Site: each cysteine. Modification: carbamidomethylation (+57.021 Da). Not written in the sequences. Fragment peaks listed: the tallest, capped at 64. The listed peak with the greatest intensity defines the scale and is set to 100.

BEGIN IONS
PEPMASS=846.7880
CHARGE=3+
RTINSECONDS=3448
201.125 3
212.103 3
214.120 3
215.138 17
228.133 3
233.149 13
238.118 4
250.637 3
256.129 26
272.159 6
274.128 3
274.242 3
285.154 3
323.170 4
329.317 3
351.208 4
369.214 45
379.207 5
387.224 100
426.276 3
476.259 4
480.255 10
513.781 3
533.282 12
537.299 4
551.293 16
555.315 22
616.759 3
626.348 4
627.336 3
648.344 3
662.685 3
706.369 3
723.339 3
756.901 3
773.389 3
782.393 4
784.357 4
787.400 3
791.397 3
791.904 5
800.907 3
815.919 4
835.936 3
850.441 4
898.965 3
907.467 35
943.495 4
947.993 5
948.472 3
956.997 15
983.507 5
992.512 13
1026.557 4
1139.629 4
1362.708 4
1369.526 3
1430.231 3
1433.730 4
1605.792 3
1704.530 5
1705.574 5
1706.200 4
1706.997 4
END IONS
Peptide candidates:
1) GAIHTAPLAGHIN[Deamidated]SATSVNVAPAPGTL: tentative, 50%
Neutral mass: 2537.342 Da
Interpreted peaks: 214.120 = int. VN, 215.138 = y2-H2O, 233.149 = y2, 238.118 = int. PGT-H2O, 256.129 = int. PGT, 272.159 = y3-H2O, 285.154 = int. NVA, 323.170 = int. PAPG, 369.214 = y4-H2O, 379.207 = b4, 387.224 = y4, 476.259 = int. PLAGH, 480.255 = b5, 513.781 = b11(2+), 533.282 = b6-H2O, 537.299 = y6-H2O, 551.293 = b6, 555.315 = y6, 626.348 = y7, 648.344 = b7, 791.904 = b17-H2O(2+), 800.907 = b17(2+), 850.441 = b18(2+), 898.965 = b19-NH3(2+), 907.467 = b19(2+), 947.993 = b20-H2O(2+), 948.472 = b20-NH3(2+), 956.997 = b20(2+), 983.507 = b21-H2O(2+), 992.512 = b21(2+), 1026.557 = b11, 1139.629 = b12

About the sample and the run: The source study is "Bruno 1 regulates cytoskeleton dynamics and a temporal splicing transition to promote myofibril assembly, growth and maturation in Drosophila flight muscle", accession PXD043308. The sample was prepared from Drosophila melanogaster. The sample: material: flight muscle. Peptides were produced with trypsin as the protease. The instrument was Q Exactive HF, and the fragmentation method was HCD.